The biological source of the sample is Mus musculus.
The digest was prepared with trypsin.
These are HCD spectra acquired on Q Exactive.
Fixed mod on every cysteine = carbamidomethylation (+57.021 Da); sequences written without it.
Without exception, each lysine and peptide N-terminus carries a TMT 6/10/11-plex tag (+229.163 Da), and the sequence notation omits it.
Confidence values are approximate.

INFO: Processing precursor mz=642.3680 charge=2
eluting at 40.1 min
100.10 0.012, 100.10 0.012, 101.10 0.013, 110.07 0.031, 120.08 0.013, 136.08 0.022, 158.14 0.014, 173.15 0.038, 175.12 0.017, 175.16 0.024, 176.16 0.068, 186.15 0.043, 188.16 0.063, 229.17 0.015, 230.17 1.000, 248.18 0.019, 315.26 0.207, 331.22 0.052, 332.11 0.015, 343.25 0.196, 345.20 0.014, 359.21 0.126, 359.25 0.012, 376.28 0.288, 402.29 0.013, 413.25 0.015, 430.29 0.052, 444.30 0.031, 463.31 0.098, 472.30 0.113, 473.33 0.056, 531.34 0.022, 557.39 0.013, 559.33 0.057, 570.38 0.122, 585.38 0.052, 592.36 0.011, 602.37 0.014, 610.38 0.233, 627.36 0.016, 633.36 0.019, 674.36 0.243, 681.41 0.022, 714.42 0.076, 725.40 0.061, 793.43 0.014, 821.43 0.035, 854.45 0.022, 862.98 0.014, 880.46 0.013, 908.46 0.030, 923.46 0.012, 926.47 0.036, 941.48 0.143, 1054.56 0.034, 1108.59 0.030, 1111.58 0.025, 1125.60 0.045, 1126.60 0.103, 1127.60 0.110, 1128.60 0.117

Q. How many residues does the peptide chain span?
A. Its length is 7 residues.

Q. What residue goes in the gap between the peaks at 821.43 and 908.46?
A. Spacing 87.03 -> serine (S), residue mass 87.03.

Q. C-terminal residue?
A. K, that is, lysine.

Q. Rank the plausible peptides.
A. ISEDFSK, 99%

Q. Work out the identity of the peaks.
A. 376.28 = y1+ +K, 463.31 = y2+ +S, 610.38 = y3+ +F, 725.40 = y4+ +D, 854.45 = y5+ +E, 941.48 = y6+ +S, 343.25 = b1+ +I, 430.29 = b2+ +S, 559.33 = b3+ +E, 674.36 = b4+ +D, 821.43 = b5+ +F, 908.46 = b6+ +S, 359.25 = y1-NH3+, 592.36 = y3-H2O+, 923.46 = y6-H2O+, 315.26 = a1+, 402.29 = a2+, 531.34 = a3+, 793.43 = a5+, 880.46 = a6+, 633.36 = precursor-H2O++, 332.11 = int. SED, 120.08 = F immonium, 230.17 = tag ion

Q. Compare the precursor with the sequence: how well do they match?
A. The calculated m/z comes out at 642.3660, for an error of +3.1 ppm.

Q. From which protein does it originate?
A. Superkiller complex protein 2 (Skic2, Q6NZR5), residues 938 to 944; number of other genes with the same peptide: 1.

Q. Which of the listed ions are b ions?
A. b1, b2, b3, b4, b5 and b6.